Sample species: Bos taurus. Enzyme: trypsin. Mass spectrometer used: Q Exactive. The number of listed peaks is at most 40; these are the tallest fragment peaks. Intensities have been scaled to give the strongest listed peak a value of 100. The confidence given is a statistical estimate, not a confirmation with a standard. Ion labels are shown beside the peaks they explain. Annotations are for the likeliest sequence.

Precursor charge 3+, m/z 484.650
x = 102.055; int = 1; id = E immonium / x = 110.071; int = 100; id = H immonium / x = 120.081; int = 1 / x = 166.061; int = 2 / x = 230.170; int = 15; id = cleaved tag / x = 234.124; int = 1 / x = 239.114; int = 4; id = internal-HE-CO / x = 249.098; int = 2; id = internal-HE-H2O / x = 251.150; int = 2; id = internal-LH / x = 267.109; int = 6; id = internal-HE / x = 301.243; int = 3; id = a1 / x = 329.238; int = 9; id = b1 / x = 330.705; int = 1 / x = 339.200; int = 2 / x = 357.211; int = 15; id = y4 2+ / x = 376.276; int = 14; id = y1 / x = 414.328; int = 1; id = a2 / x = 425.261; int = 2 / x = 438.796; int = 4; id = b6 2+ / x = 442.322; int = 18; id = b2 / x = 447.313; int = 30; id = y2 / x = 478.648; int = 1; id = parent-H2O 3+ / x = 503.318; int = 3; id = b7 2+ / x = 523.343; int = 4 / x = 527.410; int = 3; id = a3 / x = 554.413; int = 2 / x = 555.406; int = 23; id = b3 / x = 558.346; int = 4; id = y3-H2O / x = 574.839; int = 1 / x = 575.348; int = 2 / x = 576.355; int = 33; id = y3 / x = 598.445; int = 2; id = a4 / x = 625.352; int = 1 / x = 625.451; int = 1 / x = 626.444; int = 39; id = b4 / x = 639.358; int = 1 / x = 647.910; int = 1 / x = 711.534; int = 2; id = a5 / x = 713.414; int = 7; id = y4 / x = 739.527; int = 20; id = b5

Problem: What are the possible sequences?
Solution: [+229.1629]-VLIALHEAK[+229.1629] [99%]